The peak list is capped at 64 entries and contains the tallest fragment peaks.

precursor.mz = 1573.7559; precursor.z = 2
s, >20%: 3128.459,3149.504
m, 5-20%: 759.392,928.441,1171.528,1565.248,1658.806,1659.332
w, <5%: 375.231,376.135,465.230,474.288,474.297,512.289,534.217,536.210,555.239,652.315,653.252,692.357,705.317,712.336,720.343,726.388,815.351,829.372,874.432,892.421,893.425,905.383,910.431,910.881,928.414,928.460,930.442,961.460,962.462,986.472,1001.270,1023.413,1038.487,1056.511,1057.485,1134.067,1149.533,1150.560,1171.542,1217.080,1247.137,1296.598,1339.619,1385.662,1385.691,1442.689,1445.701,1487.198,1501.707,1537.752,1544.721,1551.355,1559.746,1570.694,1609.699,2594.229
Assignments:
  1565.248 precursor-NH3^2+
  1171.528 b11
  759.392 y7
  928.441 b8
  1339.619 b13
  375.231 y3
  1149.533 y11
  910.431 b8-H2O
  1056.511 b10
  874.432 y8
  829.372 b7
  1537.752 y14
  962.462 y9 iso1
  474.288 y4
  1038.487 b10-H2O
  1150.560 y23-H2O^2+
  961.460 y9
  465.230 b4
  1296.598 y12
Top hit: YTISSYNVGADPANGVQIFSTSDGNNVEVK
Match confidence: 90%
Other contenders: none close
Chemical formula: C136H208N36O50; Monoisotopic mass: 3145.4840 Da; Precursor error: +4.2 ppm; Matched intensity: 22%; Backbone bonds with an ion: 14 of 29; Source protein: GEVED domain-containing protein (D1632_15945, A0A3M7LAN5); Species: Chryseobacterium nematophagum; Observed mass: 3145.497 Da

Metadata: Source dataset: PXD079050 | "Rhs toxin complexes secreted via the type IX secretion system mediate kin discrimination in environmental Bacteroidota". Origin (species): Chryseobacterium nematophagum. Conditions of this sample: material: culture supernatant (secreted proteins); genotype: wild type; time: overnight culture; extract: TCA precipitation. The digesting enzyme was trypsin. Acquired on timsTOF HT.